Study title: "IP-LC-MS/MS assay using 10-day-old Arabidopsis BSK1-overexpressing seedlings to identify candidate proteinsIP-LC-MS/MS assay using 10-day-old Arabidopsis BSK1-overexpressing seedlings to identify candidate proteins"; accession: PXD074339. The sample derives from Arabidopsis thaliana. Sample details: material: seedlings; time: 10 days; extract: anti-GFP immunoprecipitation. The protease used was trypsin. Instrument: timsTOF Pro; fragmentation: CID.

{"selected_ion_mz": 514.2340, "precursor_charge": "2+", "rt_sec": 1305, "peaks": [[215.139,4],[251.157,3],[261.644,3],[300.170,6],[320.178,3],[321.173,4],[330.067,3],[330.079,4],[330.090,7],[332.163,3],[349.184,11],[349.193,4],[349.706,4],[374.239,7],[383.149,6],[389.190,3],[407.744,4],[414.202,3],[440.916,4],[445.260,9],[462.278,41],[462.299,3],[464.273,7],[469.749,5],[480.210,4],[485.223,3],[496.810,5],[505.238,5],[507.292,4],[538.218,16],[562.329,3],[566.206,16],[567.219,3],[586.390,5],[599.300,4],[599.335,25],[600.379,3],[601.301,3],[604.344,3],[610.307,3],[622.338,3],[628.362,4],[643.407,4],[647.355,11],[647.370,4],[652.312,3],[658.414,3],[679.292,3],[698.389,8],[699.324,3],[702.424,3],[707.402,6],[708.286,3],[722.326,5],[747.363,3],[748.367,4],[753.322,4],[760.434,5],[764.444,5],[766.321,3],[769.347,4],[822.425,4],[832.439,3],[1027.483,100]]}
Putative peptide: C(+39.99)GEVHLSSR 55%
Matched peaks: {"349.18": "y3", "462.28": "y4", "599.34": "y5", "300.17": "y5 2+", "698.39": "y6", "349.71": "y6 2+", "330.08": "b3", "566.21": "b5", "679.29": "b6", "766.32": "b7", "332.16": "y3-NH3", "505.24": "p-H2O 2+"}